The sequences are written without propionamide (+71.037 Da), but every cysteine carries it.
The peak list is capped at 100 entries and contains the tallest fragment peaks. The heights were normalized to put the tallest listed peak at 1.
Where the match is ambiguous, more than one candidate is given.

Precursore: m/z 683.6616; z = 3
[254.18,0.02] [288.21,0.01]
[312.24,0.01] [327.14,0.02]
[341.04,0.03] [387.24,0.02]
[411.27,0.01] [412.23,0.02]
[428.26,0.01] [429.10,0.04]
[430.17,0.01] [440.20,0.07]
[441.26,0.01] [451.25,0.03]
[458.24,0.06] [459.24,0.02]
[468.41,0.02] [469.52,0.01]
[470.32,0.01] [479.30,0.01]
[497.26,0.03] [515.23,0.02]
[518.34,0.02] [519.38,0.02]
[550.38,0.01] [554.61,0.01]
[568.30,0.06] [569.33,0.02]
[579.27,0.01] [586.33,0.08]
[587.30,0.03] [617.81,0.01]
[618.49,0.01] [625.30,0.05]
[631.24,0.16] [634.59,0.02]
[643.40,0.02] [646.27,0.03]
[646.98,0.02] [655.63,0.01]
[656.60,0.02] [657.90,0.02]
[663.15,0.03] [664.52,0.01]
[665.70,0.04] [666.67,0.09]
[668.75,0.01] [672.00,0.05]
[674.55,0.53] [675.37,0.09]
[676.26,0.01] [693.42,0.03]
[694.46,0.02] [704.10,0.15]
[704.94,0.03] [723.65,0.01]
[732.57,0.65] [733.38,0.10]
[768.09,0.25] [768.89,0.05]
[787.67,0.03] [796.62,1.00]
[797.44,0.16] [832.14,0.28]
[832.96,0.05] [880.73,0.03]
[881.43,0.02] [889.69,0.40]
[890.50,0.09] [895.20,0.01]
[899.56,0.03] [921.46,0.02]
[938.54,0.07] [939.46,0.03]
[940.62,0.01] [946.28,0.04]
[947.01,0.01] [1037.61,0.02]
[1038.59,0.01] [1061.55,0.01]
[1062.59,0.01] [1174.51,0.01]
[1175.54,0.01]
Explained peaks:
| m/z | ion |
|---|---|
| 646.27 | y13(2+) |
| 704.10 | y14(2+) +N(+0.98) |
| 732.57 | y15(2+) +G |
| 768.09 | y16(2+) +A |
| 796.62 | y17(2+) +G |
| 832.14 | y18(2+) +A |
| 889.69 | y19(2+) +D |
| 946.28 | y20(2+) +I |
| 631.24 | y20(3+) |
| 387.24 | b4 |
| 458.24 | b5 +A |
| 515.23 | b6 +G |
| 586.33 | b7 +A |
| 440.20 | b5-H2O |
| 497.26 | b6-H2O |
| 568.30 | b7-H2O |
| 441.26 | b5-H2O M+1 |
| 459.24 | b5 M+1 |
| 569.33 | b7-H2O M+1 |
| 587.30 | b7 M+1 |
Shortlist: {"GTIDAGAGN(+0.98)GSSVAVSADKENK": "tentative", "GTIDAGAGNGSSVAVSADKEN(+0.98)K": "doubtful"}
Precursor neutral mass: 2047.963 Da

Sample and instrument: The sample: run type: fraction series; organism: Methanosaeta and Candidatus Velamenicoccus archaeovorus (enrichment culture); material: cells; medium: methanogenic medium with limonene as carbon source; fraction: gel slice 10. The peptides come from proteins digested with trypsin. The fragmentation method was CID, and the measurements were made on LTQ Orbitrap Velos. Fragment m/z values are accurate only to about 0.5.